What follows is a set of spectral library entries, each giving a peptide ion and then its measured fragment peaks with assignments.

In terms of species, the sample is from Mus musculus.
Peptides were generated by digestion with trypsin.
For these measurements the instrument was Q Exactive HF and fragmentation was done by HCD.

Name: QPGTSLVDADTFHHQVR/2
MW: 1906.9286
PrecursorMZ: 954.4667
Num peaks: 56
131.081 15
175.118 30 y1
180.112 4
201.123 5 int(SL)
208.108 30 b2-H2O
209.091 6 b2-NH3
210.087 7
226.118 4 b2
228.096 3
232.140 100
238.119 4
238.620 5
238.643 5
258.380 3
274.187 7 y2
298.087 3
299.170 16
304.984 6
349.151 13
366.178 5 b4-H2O
367.161 33 b4-NH3
384.187 5 b4
392.154 14
398.241 24
402.245 16 y3
418.170 32
427.192 20
436.179 38
444.219 20
454.197 5 b5-NH3
466.300 3
511.326 6
539.303 32 y4
549.262 22
567.274 7 b6-NH3
676.362 22 y5
780.386 7 b8-H2O
823.433 7 y6
831.490 5
833.505 3
841.475 6
874.491 33
918.503 16
924.482 31 y7
925.473 7
936.956 5
937.466 7
945.464 61 p-H2O++
946.448 8
1039.501 16 y8
1110.534 35 y9
1225.569 54 y10
1324.635 40 y11
1437.721 15 y12
1524.756 16 y13
1682.797 7
Match confidence: 99%

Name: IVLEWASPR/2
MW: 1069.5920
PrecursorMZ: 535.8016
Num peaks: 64
120.081 8
129.102 10
130.065 4
130.086 3
132.080 4
136.075 6
140.082 1
147.112 5
149.044 2
155.081 4
157.133 1
158.092 3 y1-NH3
159.091 18 imm. W
167.055 7
175.118 15 y1
183.149 2
185.164 100 a2
185.180 1
199.179 5
201.122 5
212.102 5
213.136 2
213.159 58 b2
215.139 13 int(LE-CO)
227.174 3
229.118 1
239.092 2
243.133 14 int(LE)
244.164 6
255.116 1
255.145 26 y2-NH3
258.122 1 int(WA)
272.171 13 y2
297.191 2
299.061 28
300.150 5 y5-NH3++
304.969 4
309.156 2
324.166 1
326.244 8 b3
342.169 7
344.976 4
345.155 1 int(WAS)
359.028 4
359.202 13 y3
383.192 2
412.228 2 y4-H2O
415.034 7
422.241 1
429.210 4 int(LEW)
430.240 26 y4
480.240 2
500.252 1 int(LEWA)
599.295 1 y5-NH3
616.318 64 y5
727.355 6 y6-H2O
728.331 1 y6-NH3
745.360 42 y6
840.430 1 y7-H2O
841.424 2 y7-NH3
858.444 93 y7
862.418 5
957.512 15 y8
974.496 2
Match confidence: 99%

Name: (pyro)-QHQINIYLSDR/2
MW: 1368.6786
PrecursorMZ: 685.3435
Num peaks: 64
120.081 32
129.102 50
130.086 23
136.075 34 imm. Y
141.101 6
143.118 4
147.112 25
157.134 5
158.092 4 y1-NH3
167.054 6
169.096 9
169.133 5
173.128 12 int(LS-CO)
175.118 63 y1
183.148 6
185.128 6
186.123 10
197.127 11
201.123 6 int(LS)
214.153 5 int(QI-CO)
215.138 10
221.103 54 a2
225.042 6
228.134 10 int(IN)
233.163 12
239.093 11
242.149 6 int(QI)
249.097 83 b2
260.195 9
261.157 4
266.123 13 int(HQ)
282.181 4
304.960 5
313.186 28
326.170 10
349.159 15 a3
355.067 10
356.069 12
359.027 31
360.198 10
361.024 6
369.185 5
377.155 100 b3
426.270 4
429.088 5
430.087 10
439.262 16
456.289 4
462.245 5 a4
490.249 17 b4
559.256 4
604.286 20 b5
653.321 34 y5
680.360 5
690.320 5
717.367 5 b6
766.405 16 y6
843.421 6
863.422 4
880.450 56 y7
891.415 5
993.532 30 b8
1104.599 8
1121.589 20 y9
Match confidence: 99%

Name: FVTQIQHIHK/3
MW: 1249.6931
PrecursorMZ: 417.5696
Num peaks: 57
120.081 100 imm. F
127.086 1
129.102 10 y1-H2O
130.086 5 y1-NH3
136.075 3
147.112 8 y1
156.076 2
158.092 3
159.091 4
173.129 1 int(VT-CO)
175.118 20
187.143 4
195.074 4
199.180 5
200.084 6
201.122 1 int(VT)
202.080 2
212.102 2 int(TQ-H2O)
215.115 1
215.139 1
219.149 35 a2
222.501 1
223.155 2 int(HI-CO)
230.113 14 int(TQ)
247.144 4 b2
251.149 4 int(HI)
266.160 5 y2-H2O
269.104 1
284.171 10 y2
307.665 5
311.169 2
318.221 1
346.118 2
370.200 2
379.205 7 int(IQH)
384.165 3
389.252 1
397.254 3 y3
401.194 4
443.747 1 y7-NH3++
476.259 4
492.288 1 int(IQHI)
502.783 2 y8++
503.289 3
534.310 4 y4
590.323 27
605.308 3
606.309 7
608.311 7
619.321 1
644.357 3
645.345 2 y5-NH3
662.371 3 y5
689.390 5
719.396 5
775.454 7 y6
886.493 1 y7-NH3
Match confidence: 99%

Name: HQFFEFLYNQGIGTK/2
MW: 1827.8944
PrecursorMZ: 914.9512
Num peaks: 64
120.081 37 imm. F
129.102 30 y1-H2O
130.086 14 y1-NH3
136.075 19 imm. Y
147.112 26 y1
155.092 48
159.091 14
173.128 9
175.119 51
183.149 23
197.127 10
201.122 10
211.144 21
221.103 11
245.130 15
248.112 14 b2-H2O
249.097 48 b2-NH3
258.145 9
260.195 11
266.124 66 b2
271.176 10
280.164 21
298.175 29
304.981 9
305.181 23 y3
318.180 21
342.184 15
373.278 16
376.258 9
378.157 11
393.249 25
395.181 26 b3-H2O
411.260 25
413.192 18 b3
418.264 9 y4
427.236 11
460.312 26
467.296 37
475.288 28 y5
484.323 11
524.284 13
524.349 14
542.296 20
560.261 10 b4
627.386 14
637.372 38
655.384 27
670.448 100
689.304 14 b5
717.389 19 y7
768.467 11
836.380 10 b6
880.446 19 y8
896.569 9
943.535 15
949.449 9 b7
993.534 15 y9
1112.523 9 b8
1140.599 16 y10
1144.614 18
1216.586 13
1243.666 9
1416.712 12 y12
1563.753 20 b13-H2O
Match confidence: 99%